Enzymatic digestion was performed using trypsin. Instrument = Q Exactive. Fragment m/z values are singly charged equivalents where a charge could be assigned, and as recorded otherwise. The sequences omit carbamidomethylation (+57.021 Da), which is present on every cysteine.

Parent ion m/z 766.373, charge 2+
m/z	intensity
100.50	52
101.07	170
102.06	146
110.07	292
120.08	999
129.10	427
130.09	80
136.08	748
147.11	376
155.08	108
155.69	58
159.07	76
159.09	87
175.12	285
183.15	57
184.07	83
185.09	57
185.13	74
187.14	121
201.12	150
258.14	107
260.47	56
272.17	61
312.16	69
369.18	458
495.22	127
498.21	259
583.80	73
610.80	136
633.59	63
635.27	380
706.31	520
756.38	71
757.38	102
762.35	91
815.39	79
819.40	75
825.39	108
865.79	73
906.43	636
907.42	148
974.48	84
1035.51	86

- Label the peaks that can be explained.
  175.12 y1+ +R, 498.21 y3+ +CY, 635.27 y4+ +H, 706.31 y5+ +A, 819.40 y6+ +L, 906.43 y7+ +S, 610.80 y11++, 312.16 b3+ +[Gln->pyro-Glu]-QSL, 369.18 b4+ +G, 495.22 b6-H2O+, 757.38 precursor-H2O++, 185.13 int LA, 201.12 int SL, 258.14 int SLG, 101.07 immonium Q, 110.07 immonium H, 136.08 immonium Y

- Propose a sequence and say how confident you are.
  [Gln->pyro-Glu]-QSLGSGLSLAHCYR
Confidence: very strong

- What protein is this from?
  Vacuolar import/degradation Vid27 C-terminal domain-containing protein (Tb08.12O16.390, Q57YE9), residues 74 to 87.

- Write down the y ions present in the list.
  y1, y3, y4, y5, y6, y7 and y11.

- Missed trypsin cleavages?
  No missed sites.